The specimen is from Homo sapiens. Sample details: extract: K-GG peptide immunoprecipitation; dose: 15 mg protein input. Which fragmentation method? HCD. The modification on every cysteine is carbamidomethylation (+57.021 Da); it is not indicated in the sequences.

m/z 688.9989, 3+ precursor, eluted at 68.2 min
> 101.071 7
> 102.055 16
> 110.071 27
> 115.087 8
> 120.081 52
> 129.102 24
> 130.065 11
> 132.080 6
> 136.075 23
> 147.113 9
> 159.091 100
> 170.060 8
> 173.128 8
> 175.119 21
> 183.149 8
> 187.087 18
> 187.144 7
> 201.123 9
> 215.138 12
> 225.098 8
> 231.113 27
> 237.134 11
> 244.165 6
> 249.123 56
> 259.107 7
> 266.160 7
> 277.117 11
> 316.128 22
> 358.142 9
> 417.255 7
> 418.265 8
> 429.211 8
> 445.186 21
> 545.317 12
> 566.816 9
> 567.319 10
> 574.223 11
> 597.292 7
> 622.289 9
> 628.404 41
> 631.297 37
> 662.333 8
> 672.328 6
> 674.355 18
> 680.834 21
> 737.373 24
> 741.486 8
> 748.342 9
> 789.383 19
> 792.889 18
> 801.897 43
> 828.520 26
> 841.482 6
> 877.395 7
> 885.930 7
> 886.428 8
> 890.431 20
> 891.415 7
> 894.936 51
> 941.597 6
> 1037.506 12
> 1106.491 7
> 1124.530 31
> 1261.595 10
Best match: EFWEIVHSFTDEQ(deam)KRL 0.90
Molecular formula: C95H137N23O29
Theoretical neutral mass: 2063.9953 Da
Error: -9.9 ppm
Cleavages seen: 7 of 15
Protein: Ubiquitin-protein ligase E3A (UBE3A, Q05086)
Location: 789-804
Peaks accounted for: 102.055: a1; 110.071: immonium H; 120.081: immonium F; 159.091: immonium W; 259.107: b2-H2O; 277.117: b2; 574.223: b4-H2O; 631.297: y10 2+; 672.328: y11-NH3 2+; 680.834: y11 2+; 737.373: y12 2+; 792.889: y13-H2O 2+; 801.897: y13 2+; 885.930: y14-H2O 2+; 886.428: y14-NH3 2+; 894.936: y14 2+; 1037.506: y8; 1124.530: y9; 1261.595: y10